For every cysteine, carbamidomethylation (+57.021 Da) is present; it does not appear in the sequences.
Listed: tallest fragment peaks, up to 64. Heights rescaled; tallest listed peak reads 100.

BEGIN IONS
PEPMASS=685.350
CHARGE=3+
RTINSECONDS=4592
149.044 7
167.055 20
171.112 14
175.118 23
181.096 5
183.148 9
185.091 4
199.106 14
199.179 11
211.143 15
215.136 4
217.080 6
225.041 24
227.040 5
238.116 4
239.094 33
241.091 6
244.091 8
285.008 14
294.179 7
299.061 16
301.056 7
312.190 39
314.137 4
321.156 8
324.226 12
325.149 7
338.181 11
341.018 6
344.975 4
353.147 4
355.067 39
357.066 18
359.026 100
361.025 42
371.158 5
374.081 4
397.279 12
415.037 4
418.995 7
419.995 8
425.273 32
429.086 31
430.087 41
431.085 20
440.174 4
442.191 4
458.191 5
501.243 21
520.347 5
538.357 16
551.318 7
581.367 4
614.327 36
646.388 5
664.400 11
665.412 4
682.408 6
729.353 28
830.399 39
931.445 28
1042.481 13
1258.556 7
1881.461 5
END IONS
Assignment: TPLIISGPTDQTTDLYYR
How sure: 99%
Mods: none | Elemental formula: C92H144N22O31 | Explained intensity: 41% | Bonds covered: 12 of 17 | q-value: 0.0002 | From protein: Protein translocase subunit SecA (secA, A0A0K2G7Q5) | Taxon: Nitrospira moscoviensis | Precursor neutral mass: 2053.028 Da
Ions assigned: 171.112 (a2), 175.118 (y1), 181.096 (b2-H2O), 199.106 (b2), 294.179 (b3-H2O), 312.190 (b3), 321.156 (y2-NH3), 324.226 (PLI internal), 338.181 (y2), 397.279 (a4), 425.273 (b4), 442.191 (PTDQ internal), 501.243 (y3), 520.347 (b5-H2O), 538.357 (b5), 614.327 (y4), 664.400 (b7-H2O), 682.408 (b7), 729.353 (y5), 830.399 (y6), 931.445 (y7), 1042.481 (y8-NH3), 1258.556 (y10-NH3)

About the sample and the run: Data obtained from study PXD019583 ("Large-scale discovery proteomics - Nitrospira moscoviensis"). Organism: Nitrospira moscoviensis. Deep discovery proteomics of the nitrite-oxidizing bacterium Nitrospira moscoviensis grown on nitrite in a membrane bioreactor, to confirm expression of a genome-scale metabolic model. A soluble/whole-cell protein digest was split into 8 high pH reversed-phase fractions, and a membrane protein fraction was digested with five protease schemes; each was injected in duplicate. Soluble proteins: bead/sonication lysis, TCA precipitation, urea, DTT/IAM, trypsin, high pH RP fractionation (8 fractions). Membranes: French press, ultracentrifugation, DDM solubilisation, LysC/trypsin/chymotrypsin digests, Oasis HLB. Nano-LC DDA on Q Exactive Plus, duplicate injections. The sample: run type: fraction series; strain: M-1; genome: NZ_CP011801.1; material: cells; medium: NOB mineral salts medium with nitrite; setting: membrane bioreactor, steady state; extract: soluble protein fraction, high pH reversed-phase fractionated; fraction: high pH fraction 5. Cleavage enzyme: trypsin.